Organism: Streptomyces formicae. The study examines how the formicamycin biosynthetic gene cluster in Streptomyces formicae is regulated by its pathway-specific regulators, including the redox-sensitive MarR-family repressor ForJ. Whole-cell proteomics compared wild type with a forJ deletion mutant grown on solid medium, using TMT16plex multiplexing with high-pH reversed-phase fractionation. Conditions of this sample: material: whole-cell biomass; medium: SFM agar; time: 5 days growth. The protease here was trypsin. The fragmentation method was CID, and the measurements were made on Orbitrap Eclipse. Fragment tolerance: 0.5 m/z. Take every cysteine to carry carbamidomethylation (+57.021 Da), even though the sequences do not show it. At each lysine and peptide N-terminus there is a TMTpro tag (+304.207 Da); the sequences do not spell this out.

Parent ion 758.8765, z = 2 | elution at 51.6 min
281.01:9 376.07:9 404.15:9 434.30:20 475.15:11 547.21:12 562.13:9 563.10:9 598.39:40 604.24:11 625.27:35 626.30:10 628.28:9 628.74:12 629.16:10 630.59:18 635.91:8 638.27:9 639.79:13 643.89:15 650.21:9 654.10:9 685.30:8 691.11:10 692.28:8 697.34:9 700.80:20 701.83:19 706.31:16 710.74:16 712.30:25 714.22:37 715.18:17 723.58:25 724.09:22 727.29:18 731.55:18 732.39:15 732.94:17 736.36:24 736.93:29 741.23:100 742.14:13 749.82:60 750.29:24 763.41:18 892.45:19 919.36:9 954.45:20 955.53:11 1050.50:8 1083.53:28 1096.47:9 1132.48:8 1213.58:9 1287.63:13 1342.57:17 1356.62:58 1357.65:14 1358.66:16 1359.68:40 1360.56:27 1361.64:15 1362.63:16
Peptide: ELTDESAYER [high]
Molecular formula: C58[13C]7H102N14[15N]2O25; Calculated monoisotopic mass: 1515.7378 Da; Precursor error: +0.5 ppm; Explained intensity: 21%; Measured neutral mass: 1515.738 Da; Residues whose order the peaks leave open: T3-D4, S6-A7
Fragment assignments: 625.27 -> y5, 1083.53 -> y9, 434.30 -> b1, 547.21 -> b2, 763.41 -> b4, 892.45 -> b5, 1050.50 -> b7, 1213.58 -> b8, 1342.57 -> b9, 736.36 -> y6-H2O, 749.82 -> precursor-H2O++, 626.30 -> y5 M+1